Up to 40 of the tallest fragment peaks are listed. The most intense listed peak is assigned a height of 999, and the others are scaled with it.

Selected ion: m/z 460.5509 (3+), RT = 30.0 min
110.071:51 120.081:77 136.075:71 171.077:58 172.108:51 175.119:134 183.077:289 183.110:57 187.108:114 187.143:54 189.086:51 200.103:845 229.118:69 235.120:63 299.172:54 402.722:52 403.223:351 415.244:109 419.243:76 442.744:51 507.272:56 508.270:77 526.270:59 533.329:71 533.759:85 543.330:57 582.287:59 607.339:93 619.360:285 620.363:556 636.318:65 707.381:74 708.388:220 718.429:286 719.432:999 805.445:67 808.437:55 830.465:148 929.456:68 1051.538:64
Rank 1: TDPHELYYWR [80%]
Observed mass: 1378.631 Da
Ion assignments:
110.071 51 imm(H)
120.081 77 none
136.075 71 imm(Y)
171.077 58 none
172.108 51 none
175.119 134 y1
183.077 289 none
183.110 57 none
187.108 114 none
187.143 54 none
189.086 51 a2
200.103 845 none
229.118 69 none
235.120 63 none
299.172 54 none
402.722 52 none
403.223 351 none
415.244 109 none
419.243 76 none
442.744 51 none
507.272 56 none
508.270 77 none
526.270 59 none
533.329 71 none
533.759 85 y7(2+)
543.330 57 none
582.287 59 y8(2+)
607.339 93 none
619.360 285 none
620.363 556 none
636.318 65 none
707.381 74 none
708.388 220 none
718.429 286 none
719.432 999 none
805.445 67 none
808.437 55 none
830.465 148 none
929.456 68 y6
1051.538 64 none

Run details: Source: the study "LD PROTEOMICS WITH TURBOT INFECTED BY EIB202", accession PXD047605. Source species: Scophthalmus maximus. Conditions of this sample: material: liver lipid droplets; time: 48 hours post-injection; treatment: PBS injection (control). Proteins were proteolysed with trypsin. Fragmentation by HCD; spectra measured on Q Exactive HF.